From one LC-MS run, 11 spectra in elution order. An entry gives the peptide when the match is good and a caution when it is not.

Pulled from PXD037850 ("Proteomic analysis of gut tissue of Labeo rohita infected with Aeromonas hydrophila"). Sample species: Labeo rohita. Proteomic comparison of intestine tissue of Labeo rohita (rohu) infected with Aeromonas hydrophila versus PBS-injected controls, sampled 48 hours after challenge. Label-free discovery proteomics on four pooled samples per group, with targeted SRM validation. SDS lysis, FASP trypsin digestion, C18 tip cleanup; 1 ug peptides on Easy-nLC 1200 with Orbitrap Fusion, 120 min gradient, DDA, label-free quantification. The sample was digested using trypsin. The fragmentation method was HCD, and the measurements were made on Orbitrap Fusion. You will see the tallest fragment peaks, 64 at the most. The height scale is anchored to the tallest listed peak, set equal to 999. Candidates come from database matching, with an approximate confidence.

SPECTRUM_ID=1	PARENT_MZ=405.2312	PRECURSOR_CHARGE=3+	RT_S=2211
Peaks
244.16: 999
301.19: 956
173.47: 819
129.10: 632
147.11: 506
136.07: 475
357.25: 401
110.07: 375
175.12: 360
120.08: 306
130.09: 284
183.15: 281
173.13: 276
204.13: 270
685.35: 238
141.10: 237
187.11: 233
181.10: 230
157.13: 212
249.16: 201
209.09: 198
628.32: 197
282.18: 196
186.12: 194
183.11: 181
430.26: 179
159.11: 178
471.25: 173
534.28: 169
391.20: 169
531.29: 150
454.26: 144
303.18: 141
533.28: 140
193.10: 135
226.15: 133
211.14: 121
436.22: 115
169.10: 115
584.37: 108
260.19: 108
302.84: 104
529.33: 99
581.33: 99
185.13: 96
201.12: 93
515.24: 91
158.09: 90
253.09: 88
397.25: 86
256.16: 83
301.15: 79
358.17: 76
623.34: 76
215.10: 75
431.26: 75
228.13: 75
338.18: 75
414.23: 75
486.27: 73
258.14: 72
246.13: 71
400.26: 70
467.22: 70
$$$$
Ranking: {"(cam)-LKGDVDVSVPK": "fair, 65%"}
Marked peaks:
| m/z | ion |
|---|---|
| 147.11 | y1 |
| 244.16 | y2 |
| 430.26 | y4 |
| 529.33 | y5 |
| 471.25 | b4 |
| 685.35 | b6 |
| 534.28 | b10++ |
| 129.10 | y1-H2O |
| 130.09 | y1-NH3 |
| 226.15 | y2-H2O |
| 256.16 | y5-H2O++ |
| 282.18 | b2-NH3 |
| 141.10 | b2-H2O++ |
| 301.15 | internal KGD |

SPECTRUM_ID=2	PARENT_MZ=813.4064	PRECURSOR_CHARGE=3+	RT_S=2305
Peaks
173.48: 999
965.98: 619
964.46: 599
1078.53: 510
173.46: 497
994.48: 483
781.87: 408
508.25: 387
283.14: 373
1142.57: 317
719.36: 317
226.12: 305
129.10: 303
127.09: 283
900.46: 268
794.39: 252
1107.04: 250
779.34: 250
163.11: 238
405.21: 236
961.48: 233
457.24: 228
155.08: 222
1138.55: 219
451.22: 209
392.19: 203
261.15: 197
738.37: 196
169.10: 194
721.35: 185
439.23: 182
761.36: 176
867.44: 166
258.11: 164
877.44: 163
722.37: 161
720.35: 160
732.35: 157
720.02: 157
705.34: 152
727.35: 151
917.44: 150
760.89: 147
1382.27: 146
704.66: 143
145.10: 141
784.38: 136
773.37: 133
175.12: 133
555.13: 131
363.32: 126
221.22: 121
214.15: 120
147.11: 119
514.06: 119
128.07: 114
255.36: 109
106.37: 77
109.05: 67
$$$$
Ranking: {"GPAGPAGPTGLP(ox)GRP(ox)GPQGPP(ox)GP(ox)AGEK": "speculative, 20%", "GPAGPAGPTGLP(ox)GRP(ox)GPQGP(ox)P(ox)GPAGEK": "speculative, 15%"}
Marked peaks for the leading candidate:
| m/z | ion |
|---|---|
| 147.11 | y1 |
| 784.38 | y8 |
| 781.87 | y16++ |
| 917.44 | y19++ |
| 965.98 | y20++ |
| 994.48 | y21++ |
| 1078.53 | y23++ |
| 1107.04 | y24++ |
| 1142.57 | y25++ |
| 794.39 | y26+++ |
| 155.08 | b2 |
| 226.12 | b3 |
| 283.14 | b4 |
| 451.22 | b6 |
| 508.25 | b7 |
| 961.48 | b22++ |
| 129.10 | y1-H2O |
| 773.37 | y16-NH3++ |
| 867.44 | b20-H2O++ |
| 127.09 | a2 |
| 258.11 | internal AGE |

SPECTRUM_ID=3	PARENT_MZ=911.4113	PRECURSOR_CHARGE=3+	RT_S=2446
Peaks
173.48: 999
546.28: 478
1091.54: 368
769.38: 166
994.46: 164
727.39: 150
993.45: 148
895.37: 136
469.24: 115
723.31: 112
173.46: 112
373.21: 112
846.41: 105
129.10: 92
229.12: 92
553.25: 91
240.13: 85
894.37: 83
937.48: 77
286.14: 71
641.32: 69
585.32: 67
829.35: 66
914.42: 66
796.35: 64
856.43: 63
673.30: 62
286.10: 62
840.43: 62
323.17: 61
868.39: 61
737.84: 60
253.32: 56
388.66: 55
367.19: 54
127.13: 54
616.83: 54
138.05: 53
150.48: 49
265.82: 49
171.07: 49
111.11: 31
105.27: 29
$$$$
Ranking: {"VEEKVEAEVEDSSEEDAEPEKPEK with an M+1 precursor": "good, 90%"}
Matched intensity: 13%
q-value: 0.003
Source protein: Protein disulfide-isomerase (H4Q32_005533, A0ABQ8N100)
Marked peaks:
| m/z | ion |
|---|---|
| 373.21 | y3 |
| 727.39 | y6 |
| 856.43 | y7 |
| 229.12 | b2 |
| 585.32 | b5 |
| 129.10 | y1-H2O |
| 894.37 | b16-NH3++ |

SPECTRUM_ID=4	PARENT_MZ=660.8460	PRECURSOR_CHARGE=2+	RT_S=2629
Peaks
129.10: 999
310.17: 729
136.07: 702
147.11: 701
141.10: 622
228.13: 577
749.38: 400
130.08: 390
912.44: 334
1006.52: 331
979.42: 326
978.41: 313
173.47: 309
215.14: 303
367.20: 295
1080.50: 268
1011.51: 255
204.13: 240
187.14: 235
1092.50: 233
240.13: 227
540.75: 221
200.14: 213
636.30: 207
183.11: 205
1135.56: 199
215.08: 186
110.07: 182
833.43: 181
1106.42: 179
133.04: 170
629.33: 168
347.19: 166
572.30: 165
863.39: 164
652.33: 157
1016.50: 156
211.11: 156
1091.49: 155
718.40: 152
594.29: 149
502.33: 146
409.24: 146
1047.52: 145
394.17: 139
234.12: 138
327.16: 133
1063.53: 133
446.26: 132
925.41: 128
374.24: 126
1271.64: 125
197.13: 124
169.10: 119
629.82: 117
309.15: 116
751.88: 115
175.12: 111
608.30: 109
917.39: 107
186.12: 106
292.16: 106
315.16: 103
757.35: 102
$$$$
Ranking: {"(cam)-KESYAIYVYK": "tentative, 40%", "K(cam)ESYAIYVYK": "speculative, 35%"}
Marked peaks for the leading candidate:
| m/z | ion |
|---|---|
| 147.11 | y1 |
| 310.17 | y2 |
| 409.24 | y3 |
| 572.30 | y4 |
| 1006.52 | y8 |
| 1135.56 | y9 |
| 186.12 | b1 |
| 315.16 | b2 |
| 636.30 | b5 |
| 749.38 | b6 |
| 912.44 | b7 |
| 1011.51 | b8 |
| 129.10 | y1-H2O |
| 130.08 | y1-NH3 |
| 292.16 | y2-H2O |
| 608.30 | a5 |
| 652.33 | parent-NH3++ |
| 136.07 | imm Y |

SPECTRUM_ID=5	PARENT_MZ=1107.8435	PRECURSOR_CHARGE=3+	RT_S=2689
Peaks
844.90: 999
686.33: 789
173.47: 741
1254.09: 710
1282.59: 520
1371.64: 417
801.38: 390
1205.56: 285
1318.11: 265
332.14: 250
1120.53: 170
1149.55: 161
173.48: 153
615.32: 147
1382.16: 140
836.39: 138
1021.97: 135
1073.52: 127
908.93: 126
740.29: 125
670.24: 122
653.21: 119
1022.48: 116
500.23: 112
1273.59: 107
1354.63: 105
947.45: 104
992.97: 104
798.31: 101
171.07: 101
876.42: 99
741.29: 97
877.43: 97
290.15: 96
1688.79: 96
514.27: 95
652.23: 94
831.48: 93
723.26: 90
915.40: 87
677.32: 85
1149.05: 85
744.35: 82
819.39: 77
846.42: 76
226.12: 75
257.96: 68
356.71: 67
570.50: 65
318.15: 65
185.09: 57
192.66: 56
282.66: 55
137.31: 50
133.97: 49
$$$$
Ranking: no confident match

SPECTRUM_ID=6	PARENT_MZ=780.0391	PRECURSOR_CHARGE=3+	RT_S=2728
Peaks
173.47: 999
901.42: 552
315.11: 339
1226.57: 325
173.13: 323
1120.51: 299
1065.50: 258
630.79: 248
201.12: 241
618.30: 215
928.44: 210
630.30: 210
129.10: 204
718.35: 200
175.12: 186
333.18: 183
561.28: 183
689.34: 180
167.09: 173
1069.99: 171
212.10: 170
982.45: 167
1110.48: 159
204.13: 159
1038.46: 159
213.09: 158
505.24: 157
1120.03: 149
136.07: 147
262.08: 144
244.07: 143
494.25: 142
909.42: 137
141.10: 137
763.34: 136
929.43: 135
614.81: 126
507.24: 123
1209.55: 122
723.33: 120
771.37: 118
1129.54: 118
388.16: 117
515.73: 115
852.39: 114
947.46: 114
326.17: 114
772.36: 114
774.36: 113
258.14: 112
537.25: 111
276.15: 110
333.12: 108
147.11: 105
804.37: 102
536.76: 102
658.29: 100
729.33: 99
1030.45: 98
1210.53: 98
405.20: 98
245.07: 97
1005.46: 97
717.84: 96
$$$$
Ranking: {"VTEDE(cam)RDKVVEEYQGVEEK": "speculative, 30%", "VTEDERD(cam)KVVEEYQGVEEK": "speculative, 20%", "VTEDERDK(cam)VVEEYQGVEEK": "speculative, 20%"}
Marked peaks for the leading candidate:
| m/z | ion |
|---|---|
| 147.11 | y1 |
| 276.15 | y2 |
| 405.20 | y3 |
| 561.28 | y5 |
| 689.34 | y6 |
| 852.39 | y7 |
| 1110.48 | y9 |
| 1209.55 | y10 |
| 947.46 | y15++ |
| 1120.03 | y18++ |
| 201.12 | b2 |
| 515.73 | b8++ |
| 1129.54 | b9 |
| 614.81 | b10++ |
| 129.10 | y1-H2O |
| 258.14 | y2-H2O |
| 507.24 | b8-NH3++ |
| 909.42 | b15-NH3++ |
| 173.13 | a2 |
| 774.36 | parent-NH3+++ |
| 136.07 | imm Y |

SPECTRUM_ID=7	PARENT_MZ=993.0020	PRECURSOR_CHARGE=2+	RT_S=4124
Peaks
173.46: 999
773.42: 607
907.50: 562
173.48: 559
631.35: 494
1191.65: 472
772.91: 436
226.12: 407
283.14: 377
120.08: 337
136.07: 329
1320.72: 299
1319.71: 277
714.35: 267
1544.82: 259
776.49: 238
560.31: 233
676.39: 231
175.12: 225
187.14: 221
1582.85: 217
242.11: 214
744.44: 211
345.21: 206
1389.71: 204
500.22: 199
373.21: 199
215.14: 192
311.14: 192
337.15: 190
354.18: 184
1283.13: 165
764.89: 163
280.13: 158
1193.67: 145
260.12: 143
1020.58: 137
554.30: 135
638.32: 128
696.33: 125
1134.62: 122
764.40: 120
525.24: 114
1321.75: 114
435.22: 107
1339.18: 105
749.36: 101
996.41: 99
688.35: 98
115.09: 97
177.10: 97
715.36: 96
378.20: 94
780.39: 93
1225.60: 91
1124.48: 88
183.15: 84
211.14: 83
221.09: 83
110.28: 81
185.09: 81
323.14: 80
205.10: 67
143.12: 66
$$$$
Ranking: {"FYEPQQGNIYIAGQSIR with an M+1 precursor": "firm, 99%"}
Matched intensity: 45%
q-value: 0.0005
Source protein: Iron-sulfur clusters transporter ABCB7, mitochondrial (ROHU_006030, A0A498MWZ3)
Marked peaks:
| m/z | ion |
|---|---|
| 175.12 | y1 |
| 560.31 | y5 |
| 631.35 | y6 |
| 744.44 | y7 |
| 907.50 | y8 |
| 1020.58 | y9 |
| 1134.62 | y10 |
| 1191.65 | y11 |
| 1319.71 | y12 |
| 1544.82 | y14 |
| 772.91 | y14++ |
| 311.14 | b2 |
| 764.40 | y14-NH3++ |
| 283.14 | a2 |
| 354.18 | internal PQQ |
| 525.24 | internal PQQGN |
| 120.08 | imm F |
| 136.07 | imm Y |
| 764.89 | y14-NH3++ isotope |
| 773.42 | y14++ isotope |
| 1320.72 | y12 isotope |

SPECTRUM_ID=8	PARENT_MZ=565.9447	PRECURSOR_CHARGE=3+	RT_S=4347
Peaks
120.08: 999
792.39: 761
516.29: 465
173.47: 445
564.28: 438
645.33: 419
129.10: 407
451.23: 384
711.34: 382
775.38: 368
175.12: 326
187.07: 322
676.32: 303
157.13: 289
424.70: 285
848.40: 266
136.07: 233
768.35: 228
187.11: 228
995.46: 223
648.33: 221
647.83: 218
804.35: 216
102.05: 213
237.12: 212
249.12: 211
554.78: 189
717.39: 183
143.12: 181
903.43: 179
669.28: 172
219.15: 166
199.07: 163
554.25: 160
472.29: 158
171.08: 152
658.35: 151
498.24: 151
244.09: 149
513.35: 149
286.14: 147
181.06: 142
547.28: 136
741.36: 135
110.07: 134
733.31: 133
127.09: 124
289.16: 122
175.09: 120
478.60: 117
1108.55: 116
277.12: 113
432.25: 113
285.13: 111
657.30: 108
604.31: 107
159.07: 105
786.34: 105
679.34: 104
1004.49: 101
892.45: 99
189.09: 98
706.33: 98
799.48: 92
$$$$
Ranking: {"VFDQAGDAVFENINR with an M+1 precursor": "firm, 99%"}
Matched intensity: 30%
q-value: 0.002
Source protein: Complex III subunit 9 (H4Q32_019711, A0ABQ8LMI2)
Marked peaks:
| m/z | ion |
|---|---|
| 175.12 | y1 |
| 289.16 | y2 |
| 516.29 | y4 |
| 645.33 | y5 |
| 792.39 | y6 |
| 733.31 | b7 |
| 804.35 | b8 |
| 786.34 | b8-H2O |
| 219.15 | a2 |
| 244.09 | internal AGD |
| 286.14 | internal DAV |
| 102.05 | imm E |
| 120.08 | imm F |

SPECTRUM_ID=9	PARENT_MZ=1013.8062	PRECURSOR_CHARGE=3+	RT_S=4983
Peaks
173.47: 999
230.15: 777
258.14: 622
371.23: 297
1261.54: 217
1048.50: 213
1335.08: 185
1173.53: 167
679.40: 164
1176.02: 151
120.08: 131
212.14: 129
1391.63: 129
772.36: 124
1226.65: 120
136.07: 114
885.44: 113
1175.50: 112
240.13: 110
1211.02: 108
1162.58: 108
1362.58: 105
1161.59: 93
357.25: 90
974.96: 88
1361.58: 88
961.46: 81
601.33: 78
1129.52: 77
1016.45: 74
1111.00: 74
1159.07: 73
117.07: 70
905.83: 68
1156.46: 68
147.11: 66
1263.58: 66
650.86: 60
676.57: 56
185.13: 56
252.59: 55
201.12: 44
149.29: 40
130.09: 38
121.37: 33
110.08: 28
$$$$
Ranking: {"(cam)-SLLFTAEDEEAC(cam)C(cam)MVNNYRPPQPLK": "speculative, 35%"}
Marked peaks:
| m/z | ion |
|---|---|
| 147.11 | y1 |
| 357.25 | y3 |
| 679.40 | y6 |
| 1226.65 | y10 |
| 1111.00 | y18++ |
| 1175.50 | y19++ |
| 1211.02 | y20++ |
| 1261.54 | y21++ |
| 1335.08 | y22++ |
| 1391.63 | y23++ |
| 258.14 | b2 |
| 371.23 | b3 |
| 1263.58 | b11 |
| 130.09 | y1-NH3 |
| 240.13 | b2-H2O |
| 601.33 | b5-H2O |
| 117.07 | a1 |
| 230.15 | a2 |
| 120.08 | imm F |
| 136.07 | imm Y |

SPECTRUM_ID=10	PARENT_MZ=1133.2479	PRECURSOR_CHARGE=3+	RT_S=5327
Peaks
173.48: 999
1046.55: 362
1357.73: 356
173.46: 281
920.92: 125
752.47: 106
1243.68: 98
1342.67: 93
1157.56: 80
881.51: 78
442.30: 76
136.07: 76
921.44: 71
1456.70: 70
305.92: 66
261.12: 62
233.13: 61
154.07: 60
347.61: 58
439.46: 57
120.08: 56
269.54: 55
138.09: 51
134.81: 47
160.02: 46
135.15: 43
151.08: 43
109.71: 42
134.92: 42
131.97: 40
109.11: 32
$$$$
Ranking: {"YPPPEKQPSLSSDDALDILSGGFTEPAAAPVVK with an M+1 precursor": "tentative, 60%"}
Marked peaks:
| m/z | ion |
|---|---|
| 442.30 | y4 |
| 752.47 | y8 |
| 881.51 | y9 |
| 1243.68 | y13 |
| 261.12 | b2 |
| 920.92 | b17++ |
| 233.13 | a2 |
| 120.08 | imm F |
| 136.07 | imm Y |

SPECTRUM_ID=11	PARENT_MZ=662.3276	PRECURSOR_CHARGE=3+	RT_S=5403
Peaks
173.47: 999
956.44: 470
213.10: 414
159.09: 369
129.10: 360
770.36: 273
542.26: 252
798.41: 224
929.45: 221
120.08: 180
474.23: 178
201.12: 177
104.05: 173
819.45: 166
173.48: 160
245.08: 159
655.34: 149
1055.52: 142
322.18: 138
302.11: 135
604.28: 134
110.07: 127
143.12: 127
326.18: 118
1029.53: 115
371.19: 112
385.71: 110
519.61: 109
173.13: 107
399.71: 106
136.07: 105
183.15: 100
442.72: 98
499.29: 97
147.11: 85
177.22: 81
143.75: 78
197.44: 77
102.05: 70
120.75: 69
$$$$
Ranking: {"MKDVPLNMVWDISELHG with an M+1 precursor": "firm, 99%"}
Matched intensity: 48%
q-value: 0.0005
Marked peaks:
| m/z | ion |
|---|---|
| 213.10 | y2 |
| 326.18 | y3 |
| 542.26 | y5 |
| 655.34 | y6 |
| 770.36 | y7 |
| 956.44 | y8 |
| 1055.52 | y9 |
| 474.23 | b4 |
| 798.41 | b7 |
| 399.71 | b7++ |
| 929.45 | b8 |
| 173.13 | internal IS-CO |
| 201.12 | internal IS |
| 102.05 | imm E |
| 104.05 | imm M |
| 110.07 | imm H |
| 159.09 | imm W |